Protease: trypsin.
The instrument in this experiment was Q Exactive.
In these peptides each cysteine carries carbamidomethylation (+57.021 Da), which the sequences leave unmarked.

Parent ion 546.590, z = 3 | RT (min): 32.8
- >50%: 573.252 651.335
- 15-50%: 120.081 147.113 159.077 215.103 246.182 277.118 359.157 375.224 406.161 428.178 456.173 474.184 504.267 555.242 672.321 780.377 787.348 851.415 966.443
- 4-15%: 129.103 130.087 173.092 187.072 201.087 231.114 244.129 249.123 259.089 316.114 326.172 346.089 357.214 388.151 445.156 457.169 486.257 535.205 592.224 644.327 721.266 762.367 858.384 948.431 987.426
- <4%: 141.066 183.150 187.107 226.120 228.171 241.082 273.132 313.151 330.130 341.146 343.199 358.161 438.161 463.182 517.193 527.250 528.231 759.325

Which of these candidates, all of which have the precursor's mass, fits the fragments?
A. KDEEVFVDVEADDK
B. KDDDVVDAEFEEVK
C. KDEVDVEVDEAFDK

Answer: B (KDDDVVDAEFEEVK). Matches among the b and y ions: 2 for A, 17 for B and 2 for C.

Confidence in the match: 99%
Peak annotations: 573.252 is b5, 651.335 is y5, 966.443 is y8, 787.348 is b7, 120.081 is imm(F), 474.184 is b4, 780.377 is y6, 504.267 is y4, 246.182 is y2, 851.415 is y7, 672.321 is b6, 406.161 is EFE internal, 456.173 is b4-H2O, 147.113 is y1, 159.077 is DA-CO internal, 215.103 is DV internal, 277.118 is EF internal, 359.157 is b3, 555.242 is b5-H2O, 375.224 is y3, 129.103 is y1-H2O, 357.214 is y3-H2O, 187.072 is DA internal, 244.129 is b2, 858.384 is b8, 762.367 is y6-H2O, 316.114 is DAE internal, 130.087 is y1-NH3, 201.087 is AE internal, 486.257 is y4-H2O, 259.089 is EE internal, 346.089 is DDD internal, 249.123 is EF-CO internal, 987.426 is b9, 173.092 is AE-CO internal, 445.156 is DDDV internal, 388.151 is EFE-H2O internal, 644.327 is a6, 326.172 is y5++, 948.431 is y8-H2O, 535.205 is EFEE internal, 457.169 is b4-H2O isotope, 241.082 is EE-H2O internal, 228.171 is y2-H2O, 226.120 is b2-H2O, 187.107 is DV-CO internal, 341.146 is b3-H2O, 358.161 is EEV internal, 463.182 is DAEF internal, 330.130 is DDV internal